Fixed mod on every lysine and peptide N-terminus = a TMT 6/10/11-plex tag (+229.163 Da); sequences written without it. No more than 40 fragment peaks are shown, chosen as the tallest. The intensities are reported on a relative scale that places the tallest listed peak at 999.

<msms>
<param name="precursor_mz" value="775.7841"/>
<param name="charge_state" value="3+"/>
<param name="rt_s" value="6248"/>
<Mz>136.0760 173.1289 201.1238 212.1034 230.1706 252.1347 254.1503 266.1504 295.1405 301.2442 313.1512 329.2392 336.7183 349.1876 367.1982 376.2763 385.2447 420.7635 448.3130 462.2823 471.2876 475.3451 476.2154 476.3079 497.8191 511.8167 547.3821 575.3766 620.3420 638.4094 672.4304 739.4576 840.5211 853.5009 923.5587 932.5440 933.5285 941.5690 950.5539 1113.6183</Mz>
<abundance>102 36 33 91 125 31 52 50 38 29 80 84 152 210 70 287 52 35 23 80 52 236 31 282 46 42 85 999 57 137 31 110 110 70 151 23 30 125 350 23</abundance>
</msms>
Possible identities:
1. VFVPPATVATYPNTYVK [99%]
Theoretical neutral mass: 2324.3186 Da; Precursor error: +5.1 ppm; Share of listed intensity explained: 83%; Bonds covered: 13 of 16
Fragment assignments: 136.08 imm Y; 173.13 int(TV-CO); 201.12 int(TV); 212.10 int(PN); 230.17 intact tag; 266.15 int(PPA); 295.14 int(PNT-H2O); 301.24 a1; 313.15 int(PNT); 329.24 b1; 367.20 int(PPAT); 376.28 y1; 448.31 a2; 475.35 y2; 476.22 int(TYPN); 476.31 b2; 547.38 a3; 575.38 b3; 638.41 y3; 672.43 b4; 739.46 y4; 840.52 b6; 853.50 y5; 923.56 b7-H2O; 932.54 y6-H2O; 933.53 y6-NH3; 941.57 b7; 950.55 y6; 1113.62 y7

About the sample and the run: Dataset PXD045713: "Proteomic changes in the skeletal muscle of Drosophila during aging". Organism of origin: Drosophila melanogaster. Sample conditions: run type: fraction series; strain: w1118; material: thorax (skeletal muscle), male; mixed conditions: age 1 week and 8 weeks; fraction: 15. Proteins were cut into peptides with trypsin. MS2 spectra: HCD, acquired on Orbitrap Fusion.